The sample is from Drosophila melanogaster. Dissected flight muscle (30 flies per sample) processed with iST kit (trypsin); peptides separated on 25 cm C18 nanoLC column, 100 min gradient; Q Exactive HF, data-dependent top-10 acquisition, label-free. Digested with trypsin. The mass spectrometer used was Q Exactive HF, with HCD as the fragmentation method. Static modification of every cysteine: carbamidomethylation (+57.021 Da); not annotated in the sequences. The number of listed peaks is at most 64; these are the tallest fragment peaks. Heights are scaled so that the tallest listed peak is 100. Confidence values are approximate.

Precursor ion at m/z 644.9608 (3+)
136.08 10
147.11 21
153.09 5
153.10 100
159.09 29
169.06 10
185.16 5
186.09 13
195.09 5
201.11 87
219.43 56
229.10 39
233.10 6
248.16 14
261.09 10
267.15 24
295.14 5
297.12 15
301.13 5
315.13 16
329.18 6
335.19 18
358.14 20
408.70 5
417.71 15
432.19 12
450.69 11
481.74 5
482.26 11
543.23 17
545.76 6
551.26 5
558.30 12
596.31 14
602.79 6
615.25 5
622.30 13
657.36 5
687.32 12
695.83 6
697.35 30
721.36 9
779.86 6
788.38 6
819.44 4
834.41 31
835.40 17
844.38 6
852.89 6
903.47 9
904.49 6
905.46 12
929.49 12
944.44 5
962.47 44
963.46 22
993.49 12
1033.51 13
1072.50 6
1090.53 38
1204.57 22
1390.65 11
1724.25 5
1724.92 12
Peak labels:
* 147.11 = y1 +K
* 248.16 = y2 +T
* 335.19 = y3 +S
* 482.26 = y4 +F
* 596.31 = y5 +N
* 697.35 = y6 +T
* 834.41 = y7 +H
* 417.71 = y7++
* 905.46 = y8 +A
* 962.47 = y9 +G
* 481.74 = y9++
* 1033.51 = y10 +A
* 1090.53 = y11 +G
* 545.76 = y11++
* 1204.57 = y12 +N
* 602.79 = y12++
* 1390.65 = y13 +W
* 695.83 = y13++
* 788.38 = y15++ +GQ
* 852.89 = y16++ +E
* 229.10 = b2 +PM
* 358.14 = b3 +E
* 543.23 = b5 +GQ
* 159.09 = y3-H2O++
* 408.70 = y7-H2O++
* 687.32 = y13-NH3++
* 779.86 = y15-NH3++
* 844.38 = y16-NH3++
* 201.11 = a2
* 186.09 = internal GQ
* 233.10 = internal ME-CO
* 261.09 = internal ME
* 297.12 = internal EGQ-H2O
* 301.13 = internal WN
* 315.13 = internal EGQ
Best match: PMEGQWNGAGAHTNFSTK 0.99
Mods: none; Calculated monoisotopic mass: 1931.8584 Da; Error: +1.1 ppm; Share of listed intensity explained: 60%; Bond coverage: 15 of 17; Taxon: Drosophila melanogaster